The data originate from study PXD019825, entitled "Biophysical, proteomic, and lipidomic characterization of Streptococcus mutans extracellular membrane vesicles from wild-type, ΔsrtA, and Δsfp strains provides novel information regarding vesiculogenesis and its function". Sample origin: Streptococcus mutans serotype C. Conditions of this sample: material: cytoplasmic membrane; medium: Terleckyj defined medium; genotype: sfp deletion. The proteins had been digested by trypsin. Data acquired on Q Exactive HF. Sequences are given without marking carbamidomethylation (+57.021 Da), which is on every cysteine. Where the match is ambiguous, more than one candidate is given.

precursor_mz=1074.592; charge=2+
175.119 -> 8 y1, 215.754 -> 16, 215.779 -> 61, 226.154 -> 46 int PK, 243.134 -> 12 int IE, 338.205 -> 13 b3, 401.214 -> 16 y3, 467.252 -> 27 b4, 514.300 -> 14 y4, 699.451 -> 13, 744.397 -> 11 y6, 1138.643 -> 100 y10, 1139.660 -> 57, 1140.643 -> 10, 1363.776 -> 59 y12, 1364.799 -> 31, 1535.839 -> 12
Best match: [Gln->pyro-Glu]-QIIEFGNPKPLLATEIPER - 0.90
Modifications: cyclisation to pyroglutamate on the N-terminus
Share of listed intensity explained: 60%
Cleavages seen: 8 of 18
Taxon: Streptococcus mutans
Measured neutral mass: 2147.169 Da
Residues whose order the peaks leave open: Q1-I3, F5-N7, P8-K9, P10-A13, T14-E15, P17-E18